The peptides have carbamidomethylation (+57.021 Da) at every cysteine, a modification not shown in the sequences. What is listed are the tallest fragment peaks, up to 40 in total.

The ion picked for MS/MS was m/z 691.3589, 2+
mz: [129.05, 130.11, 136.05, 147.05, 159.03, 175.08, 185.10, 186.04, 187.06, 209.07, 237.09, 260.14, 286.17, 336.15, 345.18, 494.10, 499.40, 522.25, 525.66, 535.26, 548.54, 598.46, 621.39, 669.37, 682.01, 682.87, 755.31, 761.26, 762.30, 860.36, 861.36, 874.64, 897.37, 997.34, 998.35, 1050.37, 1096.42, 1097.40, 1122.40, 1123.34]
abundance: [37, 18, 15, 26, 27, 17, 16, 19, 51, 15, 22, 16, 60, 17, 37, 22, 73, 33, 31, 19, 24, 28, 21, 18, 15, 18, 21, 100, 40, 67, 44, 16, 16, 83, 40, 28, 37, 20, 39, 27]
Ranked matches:
1. SVVVHVGEDDLGR [99%]
Mods: none; Chemical formula: C58H96N18O21; Calculated mass: 1380.6997 Da; Cleavages seen: 7 of 12; Taxon: Exaiptasia diaphana; Precursor neutral mass: 1380.703 Da
Peak identities: 175.08: y1; 345.18: y3; 761.26: y7; 860.36: y8; 997.34: y9; 499.40: y9(2+); 1096.42: y10; 598.46: y11(2+); 187.06: b2; 286.17: b3; 522.25: b5; 621.39: b6; 159.03: a2; 762.30: y7 isotope; 861.36: y8 isotope; 998.35: y9 isotope; 1097.40: y10 isotope

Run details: Source species: Exaiptasia diaphana. Conditions of this sample: material: host tissue fraction (symbionts removed). The peptides come from proteins digested with trypsin. Instrument: Orbitrap Fusion Lumos (fragmentation by HCD). Low-resolution MS/MS; allow 0.5 m/z on fragment masses.